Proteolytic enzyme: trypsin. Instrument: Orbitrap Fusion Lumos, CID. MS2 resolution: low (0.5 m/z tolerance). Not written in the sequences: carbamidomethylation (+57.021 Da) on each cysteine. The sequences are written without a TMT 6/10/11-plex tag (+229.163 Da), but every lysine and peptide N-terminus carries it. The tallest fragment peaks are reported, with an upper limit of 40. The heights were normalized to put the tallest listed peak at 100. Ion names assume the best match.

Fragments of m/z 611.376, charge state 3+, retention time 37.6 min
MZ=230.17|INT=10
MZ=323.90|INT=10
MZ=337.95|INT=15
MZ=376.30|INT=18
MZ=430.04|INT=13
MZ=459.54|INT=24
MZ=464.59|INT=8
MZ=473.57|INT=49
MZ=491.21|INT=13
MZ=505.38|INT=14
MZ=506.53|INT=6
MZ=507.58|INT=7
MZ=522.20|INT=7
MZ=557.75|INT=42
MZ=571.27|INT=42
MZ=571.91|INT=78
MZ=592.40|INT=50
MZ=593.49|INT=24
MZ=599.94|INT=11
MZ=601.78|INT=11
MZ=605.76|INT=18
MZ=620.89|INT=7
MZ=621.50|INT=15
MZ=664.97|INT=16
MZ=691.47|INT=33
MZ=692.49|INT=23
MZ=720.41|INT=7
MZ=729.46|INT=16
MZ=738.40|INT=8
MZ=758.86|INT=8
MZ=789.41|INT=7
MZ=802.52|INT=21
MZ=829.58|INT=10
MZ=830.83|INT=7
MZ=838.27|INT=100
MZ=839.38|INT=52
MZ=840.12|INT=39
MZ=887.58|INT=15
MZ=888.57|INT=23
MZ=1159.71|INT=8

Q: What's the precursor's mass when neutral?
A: It comes to 1831.106 Da, via (m/z − 1.00728) × 3.

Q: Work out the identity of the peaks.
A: 337.95 is b(2)++ | 376.30 is y(1) | 430.04 is b(4)++ | 464.59 is b(5)-H2O++ | 473.57 is b(5)++ | 505.38 is y(2) | 506.53 is y(2) 13C | 571.27 is b(7)++ | 592.40 is y(3) | 593.49 is y(3) 13C | 605.76 is prec-H2O+++ | 620.89 is b(8)++ | 691.47 is y(4) | 758.86 is y(10)++ | 887.58 is y(6)

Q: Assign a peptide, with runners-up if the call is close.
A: SKPSSPVVSEK (0.99)

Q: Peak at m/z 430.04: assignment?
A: What appears at m/z 430.04 is b(4)++, namely the first 4 residues (SKPS), charge 2+.

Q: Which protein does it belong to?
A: SAM and SH3 domain-containing protein 3 (SASH3, O75995), residues 34 to 44.

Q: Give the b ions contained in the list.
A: b2, b4, b5, b7 and b8.